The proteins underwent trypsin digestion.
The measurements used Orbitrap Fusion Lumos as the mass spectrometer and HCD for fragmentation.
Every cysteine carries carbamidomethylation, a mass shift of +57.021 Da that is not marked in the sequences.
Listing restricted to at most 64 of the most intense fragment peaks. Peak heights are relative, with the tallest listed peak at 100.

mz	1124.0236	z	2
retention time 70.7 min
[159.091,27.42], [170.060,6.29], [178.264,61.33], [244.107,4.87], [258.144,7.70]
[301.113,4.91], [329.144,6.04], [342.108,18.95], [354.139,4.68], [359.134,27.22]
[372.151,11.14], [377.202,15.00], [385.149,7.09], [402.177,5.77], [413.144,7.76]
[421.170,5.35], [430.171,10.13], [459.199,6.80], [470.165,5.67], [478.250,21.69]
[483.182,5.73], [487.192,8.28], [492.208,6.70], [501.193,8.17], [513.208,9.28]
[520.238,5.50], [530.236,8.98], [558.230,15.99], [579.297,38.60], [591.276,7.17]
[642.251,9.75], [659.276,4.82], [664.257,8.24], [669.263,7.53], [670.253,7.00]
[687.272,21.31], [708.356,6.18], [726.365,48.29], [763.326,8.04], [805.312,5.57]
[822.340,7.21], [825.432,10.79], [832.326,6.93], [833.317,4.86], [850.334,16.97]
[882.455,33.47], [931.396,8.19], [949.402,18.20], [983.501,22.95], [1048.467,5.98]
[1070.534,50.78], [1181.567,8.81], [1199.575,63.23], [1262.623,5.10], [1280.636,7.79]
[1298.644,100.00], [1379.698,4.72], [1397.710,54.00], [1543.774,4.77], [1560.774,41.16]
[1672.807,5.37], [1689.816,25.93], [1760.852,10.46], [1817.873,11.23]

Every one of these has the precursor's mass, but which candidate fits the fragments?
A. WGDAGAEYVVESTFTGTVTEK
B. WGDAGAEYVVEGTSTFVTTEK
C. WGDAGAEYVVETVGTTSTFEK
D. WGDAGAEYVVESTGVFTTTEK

D, which is WGDAGAEYVVESTGVFTTTEK. A count of matched b and y ions gives 20 for A, 20 for B, 17 for C and 24 for D.

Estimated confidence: high
Peak assignments: 377.20 y_3, 478.25 y_4, 579.30 y_5, 726.37 y_6, 825.43 y_7, 882.46 y_8, 983.50 y_9, 1070.53 y_10, 1199.58 y_11, 1298.64 y_12, 1397.71 y_13, 1560.77 y_14, 1689.82 y_15, 1760.85 y_16, 1817.87 y_17, 244.11 b_2, 359.13 b_3, 430.17 b_4, 487.19 b_5, 558.23 b_6, 687.27 b_7, 850.33 b_8, 949.40 b_9, 1048.47 b_10, 258.14 y_2-H2O, 708.36 y_6-H2O, 1181.57 y_11-H2O, 1280.64 y_12-H2O, 1379.70 y_13-H2O, 669.26 b_7-H2O, 832.33 b_8-H2O, 931.40 b_9-H2O, 402.18 a_4, 459.20 a_5, 530.24 a_6, 659.28 a_7, 822.34 a_8, 301.11 int GDAG, 329.14 int AGAE, 421.17 int GAEY, 159.09 imm(W)